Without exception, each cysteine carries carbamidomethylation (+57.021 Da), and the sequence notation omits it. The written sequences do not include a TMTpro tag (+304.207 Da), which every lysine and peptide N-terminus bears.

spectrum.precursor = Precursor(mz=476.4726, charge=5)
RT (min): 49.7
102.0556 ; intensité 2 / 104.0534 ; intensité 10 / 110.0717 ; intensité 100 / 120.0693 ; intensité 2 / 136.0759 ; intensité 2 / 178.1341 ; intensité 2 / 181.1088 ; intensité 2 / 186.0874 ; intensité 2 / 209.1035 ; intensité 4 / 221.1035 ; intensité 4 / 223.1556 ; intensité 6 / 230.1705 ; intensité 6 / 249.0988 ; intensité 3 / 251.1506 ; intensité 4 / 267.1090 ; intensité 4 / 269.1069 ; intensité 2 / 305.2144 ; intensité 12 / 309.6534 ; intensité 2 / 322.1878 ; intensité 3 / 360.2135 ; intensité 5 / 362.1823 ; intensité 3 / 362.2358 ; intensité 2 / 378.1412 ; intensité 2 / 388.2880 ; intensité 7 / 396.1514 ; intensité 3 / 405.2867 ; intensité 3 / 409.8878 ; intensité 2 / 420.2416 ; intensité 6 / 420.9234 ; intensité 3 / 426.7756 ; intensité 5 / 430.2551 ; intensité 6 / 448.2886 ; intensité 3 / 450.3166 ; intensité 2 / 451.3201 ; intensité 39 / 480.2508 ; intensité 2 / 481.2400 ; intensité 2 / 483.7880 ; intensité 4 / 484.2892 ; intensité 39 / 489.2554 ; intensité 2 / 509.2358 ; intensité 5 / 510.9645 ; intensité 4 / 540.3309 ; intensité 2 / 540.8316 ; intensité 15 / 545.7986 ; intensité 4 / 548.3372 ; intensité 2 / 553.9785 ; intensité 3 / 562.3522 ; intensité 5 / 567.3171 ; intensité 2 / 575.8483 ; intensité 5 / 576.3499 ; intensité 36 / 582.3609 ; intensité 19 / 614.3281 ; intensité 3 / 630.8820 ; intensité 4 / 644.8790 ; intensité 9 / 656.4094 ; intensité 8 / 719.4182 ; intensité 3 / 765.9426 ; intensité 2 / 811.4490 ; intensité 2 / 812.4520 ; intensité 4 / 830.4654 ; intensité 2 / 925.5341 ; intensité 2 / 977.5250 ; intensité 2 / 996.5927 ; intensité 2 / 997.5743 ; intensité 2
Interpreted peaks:
451.3201,y1
582.3609,y2
719.4182,y3
360.2135,y3++
489.2554,y5++
545.7986,y6++
614.3281,y7++
409.8878,y7+++
420.2416,b1
426.7756,b2++
484.2892,b3++
540.8316,b4++
576.3499,b5++
644.8790,b6++
430.2551,b6+++
765.9426,b8++
510.9645,b8+++
830.4654,b9++
553.9785,b9+++
480.2508,y5-H2O++
181.1088,AH-CO internal
209.1035,AH internal
223.1556,HI-CO internal
249.0988,EH-H2O internal
251.1506,HI internal
267.1090,EH internal
269.1069,HM internal
322.1878,LAH internal
378.1412,EEH-H2O internal
396.1514,EEH internal
509.2358,HIEE internal
548.3372,KD internal
102.0556,immonium E
104.0534,immonium M
110.0717,immonium H
305.2144,whole tag
Sequence: DKDLAHIEEHMK 0.99
Mass error: +0.9 ppm
Explained intensity: 81%
Bonds covered: 11 of 11
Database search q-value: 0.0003
Precursor neutral mass: 2377.327 Da
Order not shown by the fragments: none

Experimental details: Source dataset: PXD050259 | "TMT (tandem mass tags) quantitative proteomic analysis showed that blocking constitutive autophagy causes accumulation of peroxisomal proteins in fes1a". Sample species: Arabidopsis thaliana. The sample: material: seedlings; medium: MS solid medium. Proteolysis: trypsin. The fragmentation method was HCD, and the measurements were made on Q Exactive HF.